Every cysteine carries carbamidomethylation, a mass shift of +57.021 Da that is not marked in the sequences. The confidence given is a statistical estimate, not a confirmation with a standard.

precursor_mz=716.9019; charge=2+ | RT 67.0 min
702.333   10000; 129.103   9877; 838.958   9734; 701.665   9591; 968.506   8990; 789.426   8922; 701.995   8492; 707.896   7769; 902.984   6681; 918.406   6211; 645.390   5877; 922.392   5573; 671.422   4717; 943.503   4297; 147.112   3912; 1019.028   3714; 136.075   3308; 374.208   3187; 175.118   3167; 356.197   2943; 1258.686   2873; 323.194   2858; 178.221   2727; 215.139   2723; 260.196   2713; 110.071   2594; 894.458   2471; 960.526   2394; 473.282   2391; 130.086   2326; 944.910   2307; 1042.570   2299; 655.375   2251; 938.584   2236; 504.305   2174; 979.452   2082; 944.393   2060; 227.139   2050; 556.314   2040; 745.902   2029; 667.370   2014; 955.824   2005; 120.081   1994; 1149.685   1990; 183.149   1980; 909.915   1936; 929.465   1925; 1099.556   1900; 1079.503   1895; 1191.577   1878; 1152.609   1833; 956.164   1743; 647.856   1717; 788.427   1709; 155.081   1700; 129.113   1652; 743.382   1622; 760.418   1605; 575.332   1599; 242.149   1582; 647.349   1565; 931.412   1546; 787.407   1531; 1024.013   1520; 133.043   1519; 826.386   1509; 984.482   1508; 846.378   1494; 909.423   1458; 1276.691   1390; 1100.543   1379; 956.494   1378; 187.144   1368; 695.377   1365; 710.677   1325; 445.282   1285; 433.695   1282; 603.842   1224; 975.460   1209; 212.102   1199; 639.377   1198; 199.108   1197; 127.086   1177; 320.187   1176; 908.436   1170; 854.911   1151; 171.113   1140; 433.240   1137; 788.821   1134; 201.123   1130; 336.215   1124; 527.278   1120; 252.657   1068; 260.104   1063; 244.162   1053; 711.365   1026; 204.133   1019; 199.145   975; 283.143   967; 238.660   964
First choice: [+26.0157]-LSFVTVDSNLRR
Probability: 75%
Lower-ranked matches: none of these, 25%
Marked peaks: 175.12: y1, 645.39: y5, 760.42: y6, 960.53: y8, 603.84: y10²⁺, 647.35: y11²⁺, 227.14: b2, 374.21: b3, 473.28: b4, 788.43: b7, 1258.69: b11, 743.38: y6-NH3, 943.50: y8-NH3, 1042.57: y9-NH3, 1276.69: y11-NH3, 356.20: b3-H2O, 556.31: b5-H2O, 655.38: b6-H2O, 199.15: a2, 445.28: a4, 707.90: precursor-H2O²⁺, 120.08: Imm-F, 129.11: Imm-R, 647.86: y11²⁺ isotope

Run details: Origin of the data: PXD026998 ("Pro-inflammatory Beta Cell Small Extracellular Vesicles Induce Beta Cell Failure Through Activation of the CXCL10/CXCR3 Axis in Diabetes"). This one is from Mus musculus. Sample conditions: strain: MIN6; material: small extracellular vesicles from beta cells; treatment: pro-inflammatory cytokines. Digested with trypsin. Acquisition details: instrument Orbitrap Fusion Lumos, fragmentation HCD.